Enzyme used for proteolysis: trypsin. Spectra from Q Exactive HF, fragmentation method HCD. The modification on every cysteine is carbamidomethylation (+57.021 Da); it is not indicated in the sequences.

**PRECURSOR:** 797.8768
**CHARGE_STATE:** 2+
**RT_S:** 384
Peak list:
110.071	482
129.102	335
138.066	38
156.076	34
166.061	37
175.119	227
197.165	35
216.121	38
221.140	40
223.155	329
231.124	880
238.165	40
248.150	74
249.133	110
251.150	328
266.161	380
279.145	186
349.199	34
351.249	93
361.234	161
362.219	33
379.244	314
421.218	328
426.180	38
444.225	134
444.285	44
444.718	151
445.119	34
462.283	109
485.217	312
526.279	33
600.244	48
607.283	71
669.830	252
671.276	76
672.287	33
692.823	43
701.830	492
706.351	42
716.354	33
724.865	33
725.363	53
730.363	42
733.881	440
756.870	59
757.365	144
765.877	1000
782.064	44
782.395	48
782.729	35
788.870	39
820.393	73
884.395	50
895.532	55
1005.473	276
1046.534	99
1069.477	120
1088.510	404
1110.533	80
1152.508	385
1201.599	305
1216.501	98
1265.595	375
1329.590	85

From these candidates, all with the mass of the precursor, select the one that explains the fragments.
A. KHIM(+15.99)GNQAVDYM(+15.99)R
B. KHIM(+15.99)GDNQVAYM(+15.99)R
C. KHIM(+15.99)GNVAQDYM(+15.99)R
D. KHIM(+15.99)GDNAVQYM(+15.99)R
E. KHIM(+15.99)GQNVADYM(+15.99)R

KHIM(+15.99)GQNVADYM(+15.99)R, option E. For the b and y ions, the match counts are 10 for A, 9 for B, 10 for C, 9 for D and 12 for E.

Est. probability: 99%
Matched peaks: imm(H) (110.071), y_1 (175.119), a_2 (238.165), b_2-18 (248.150), b_2-17 (249.133), b_2 (266.161), a_3 (351.249), b_3-18 (361.234), b_3-17 (362.219), b_3 (379.244), y_3-64 (421.218), b_4-64 (462.283), y_3 (485.217), b_4 (526.279), y_4 (600.244), y_5-64 (607.283), y_5 (671.276), y_6-64 (706.351), p-64^2 (765.877), p-18^2 (788.870), y_7-64 (820.393), y_7 (884.395), y_9-64 (1005.473), b_10-64 (1046.534), y_9 (1069.477), b_10 (1110.533), y_10-64 (1152.508), y_10 (1216.501), y_11-64 (1265.595), y_11 (1329.590)